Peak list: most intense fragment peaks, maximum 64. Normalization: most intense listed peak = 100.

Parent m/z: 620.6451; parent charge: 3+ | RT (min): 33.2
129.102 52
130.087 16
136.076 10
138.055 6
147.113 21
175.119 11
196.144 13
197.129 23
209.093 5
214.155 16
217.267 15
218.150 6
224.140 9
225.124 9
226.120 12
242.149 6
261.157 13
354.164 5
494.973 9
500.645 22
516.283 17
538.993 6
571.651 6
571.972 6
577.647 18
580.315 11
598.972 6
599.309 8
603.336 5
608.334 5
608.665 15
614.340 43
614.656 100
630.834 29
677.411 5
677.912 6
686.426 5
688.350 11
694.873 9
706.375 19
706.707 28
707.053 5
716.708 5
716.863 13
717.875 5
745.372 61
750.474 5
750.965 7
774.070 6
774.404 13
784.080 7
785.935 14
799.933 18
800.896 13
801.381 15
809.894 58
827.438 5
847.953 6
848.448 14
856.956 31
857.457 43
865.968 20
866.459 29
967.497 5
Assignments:
mz,ion
745.37,y14++
809.89,y15++
630.83,y11++
516.28,y9++
214.16,a2
801.38,y15-NH3++
716.86,y13++
800.90,y15-H2O++
175.12,y1
580.32,y10++
688.35,y12++
225.12,b2-NH3
224.14,b2-H2O
242.15,b2
603.34,y5
354.16,b3-NH3
ID: QLEGGDTQGTNRVLSER
Assignment confidence: 0.99
Also possible: none close
Chemical formula: C74H126N26O30; Theoretical neutral mass: 1858.9133 Da; Mass error: +0.1 ppm; Explained intensity: 28%; Backbone bonds with an ion: 9 of 16; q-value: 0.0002; Neutral mass: 1858.913 Da

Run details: This sample is of Mus musculus origin. Proteins were subjected to digestion with trypsin. The instrument in this experiment was Q Exactive HF-X; ions were fragmented by HCD.